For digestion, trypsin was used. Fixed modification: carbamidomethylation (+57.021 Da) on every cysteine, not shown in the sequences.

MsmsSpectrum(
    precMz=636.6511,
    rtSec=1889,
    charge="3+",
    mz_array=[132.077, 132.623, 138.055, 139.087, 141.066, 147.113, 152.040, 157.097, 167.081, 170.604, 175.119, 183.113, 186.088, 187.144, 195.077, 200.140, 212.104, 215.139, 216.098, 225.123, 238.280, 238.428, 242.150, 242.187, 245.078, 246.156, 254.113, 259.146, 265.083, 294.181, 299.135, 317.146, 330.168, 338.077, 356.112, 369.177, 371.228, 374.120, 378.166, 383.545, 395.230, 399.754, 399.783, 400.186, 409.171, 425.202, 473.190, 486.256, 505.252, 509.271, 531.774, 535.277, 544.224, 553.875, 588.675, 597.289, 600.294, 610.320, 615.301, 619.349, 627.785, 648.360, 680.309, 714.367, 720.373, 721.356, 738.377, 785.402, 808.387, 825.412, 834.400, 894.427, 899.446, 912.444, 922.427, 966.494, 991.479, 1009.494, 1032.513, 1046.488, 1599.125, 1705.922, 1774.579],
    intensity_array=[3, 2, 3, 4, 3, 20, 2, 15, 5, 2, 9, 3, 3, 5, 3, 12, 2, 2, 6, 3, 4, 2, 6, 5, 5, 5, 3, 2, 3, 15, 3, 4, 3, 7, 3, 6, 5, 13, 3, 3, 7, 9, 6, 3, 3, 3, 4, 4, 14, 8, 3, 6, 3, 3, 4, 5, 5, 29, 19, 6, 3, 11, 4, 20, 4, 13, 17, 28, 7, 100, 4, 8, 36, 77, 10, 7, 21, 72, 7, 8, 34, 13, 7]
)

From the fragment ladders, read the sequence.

The precursor m/z of 636.6511 at charge 3+ translates to a neutral mass of 1906.931 Da.

y series (read from the C-terminus; start 19.018, water plus a proton):
y1 147.113: +128.095 = K
y2 294.181: +147.068 = F
y3 395.230: +101.049 = T
y4 509.271: +114.041 = N
y5 610.320: +101.049 = T
y6 738.377: +128.057 = Q
y7 825.412: +87.035 = S
y8 912.444: +87.032 = S
y9 1009.494: +97.050 = P
Delta mass, final y ion to intact peptide (MH+): 898.44 = a gap, left open

b ions, from the N-terminus, starting at a proton (1.007):
b2 242.187: +241.180 = a gap, perhaps K + L/I
b3 371.228: +129.041 = E
b4 486.256: +115.028 = D
b5 615.301: +129.045 = E
b6 714.367: +99.066 = V
b7 785.402: +71.035 = A
b8 899.446: +114.044 = N

Reading, N- to C-terminus: [241.180]EDEVANPSSQTNTFK (unresolved stretches are given as masses).

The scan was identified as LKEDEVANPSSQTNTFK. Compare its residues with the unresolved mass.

241.180: LK, 241.179 by calculation
Its calculated mass is 1906.927 Da, and the precursor gives 1906.931.

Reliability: near certain, 99%
Fragment annotation: y1 +K = 147.11; y2 +F = 294.18; y3 +T = 395.23; y4 +N = 509.27; y5 +T = 610.32; y6 +Q = 738.38; y7 +S = 825.41; y8 +S = 912.44; y9 +P = 1009.49; y9^2 = 505.25; b2 +LK = 242.19; b3 +E = 371.23; b4 +D = 486.26; b5 +E = 615.30; b6 +V = 714.37; b7 +A = 785.40; b8 +N = 899.45; y6-H2O = 720.37; y6-NH3 = 721.36; y7-NH3 = 808.39; y8-H2O = 894.43; y9-H2O = 991.48; b5-H2O = 597.29; int AN = 186.09; int NP = 212.10; int SQ = 216.10; int ED = 245.08; int NPS = 299.14; int SQT = 317.15; int EDE-H2O = 356.11; int EDE = 374.12; int PSSQ = 400.19; int EDEV = 473.19